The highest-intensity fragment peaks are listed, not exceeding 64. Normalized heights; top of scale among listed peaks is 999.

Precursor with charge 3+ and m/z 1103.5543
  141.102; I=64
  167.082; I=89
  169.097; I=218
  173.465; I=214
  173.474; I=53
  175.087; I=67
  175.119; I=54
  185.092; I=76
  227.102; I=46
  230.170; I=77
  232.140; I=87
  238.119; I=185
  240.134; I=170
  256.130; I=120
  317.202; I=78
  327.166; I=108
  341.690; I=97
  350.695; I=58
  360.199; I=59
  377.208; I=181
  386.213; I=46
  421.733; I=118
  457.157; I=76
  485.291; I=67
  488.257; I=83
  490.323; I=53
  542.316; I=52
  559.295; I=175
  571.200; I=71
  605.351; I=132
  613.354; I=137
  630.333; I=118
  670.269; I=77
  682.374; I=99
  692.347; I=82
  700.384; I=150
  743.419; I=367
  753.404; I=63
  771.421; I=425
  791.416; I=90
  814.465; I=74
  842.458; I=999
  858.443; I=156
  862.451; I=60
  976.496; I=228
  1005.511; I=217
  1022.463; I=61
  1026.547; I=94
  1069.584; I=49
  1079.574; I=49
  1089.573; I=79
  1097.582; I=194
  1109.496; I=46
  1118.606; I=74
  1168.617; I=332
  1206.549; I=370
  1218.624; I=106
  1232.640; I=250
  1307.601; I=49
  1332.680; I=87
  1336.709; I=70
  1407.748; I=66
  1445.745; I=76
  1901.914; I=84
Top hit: (tmt)-SPAGASAAPSAAPAAPEDDNVNLFDLAAQQGR (almost certain)
Modifications: a TMT 6/10/11-plex tag on the N-terminus | Chemical formula: C138[13C]4H223N40[15N]O50 | Error: +4.2 ppm | Explained intensity: 73% | Bond coverage: 24 of 31 | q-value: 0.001 | Source protein: UV excision repair protein RAD23 (CTHT_0025730, G0S673) | Position in protein: 200-231 | Organism: Chaetomium thermophilum | Measured neutral mass: 3307.641 Da
Fragment matches:
- 175.12: y1 +R
- 232.14: y2 +G
- 360.20: y3 +Q
- 488.26: y4 +Q
- 559.30: y5 +A
- 630.33: y6 +A
- 743.42: y7 +L
- 858.44: y8 +D
- 1005.51: y9 +F
- 1118.61: y10 +L
- 1232.64: y11 +N
- 1445.75: y13 +NV
- 1901.91: y17
- 317.20: b1 +(tmt)-S
- 485.29: b3 +PA
- 542.32: b4 +G
- 613.35: b5 +A
- 700.38: b6 +S
- 771.42: b7 +A
- 842.46: b8 +A
- 1026.55: b10 +PS
- 1097.58: b11 +A
- 1168.62: b12 +A
- 1336.71: b14 +PA
- 1407.75: b15 +A
- 682.37: b6-H2O
- 753.40: b7-H2O
- 1079.57: b11-H2O
- 814.47: a8
- 1069.58: a11
- 141.10: int PA-CO
- 167.08: int PS-H2O
- 169.10: int PA
- 185.09: int PS
- 227.10: int PE
- 238.12: int APS-H2O
- 240.13: int AAP
- 256.13: int APS
- 327.17: int SAAP
- 457.16: int PEDD
- 571.20: int PEDDN
- 670.27: int PEDDNV
- 230.17: intact tag

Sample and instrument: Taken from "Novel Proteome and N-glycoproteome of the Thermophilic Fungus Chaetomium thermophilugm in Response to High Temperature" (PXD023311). Organism of origin: Thermochaetoides thermophila. Digestion: trypsin. Spectra were acquired by HCD fragmentation; the instrument was Q Exactive Plus.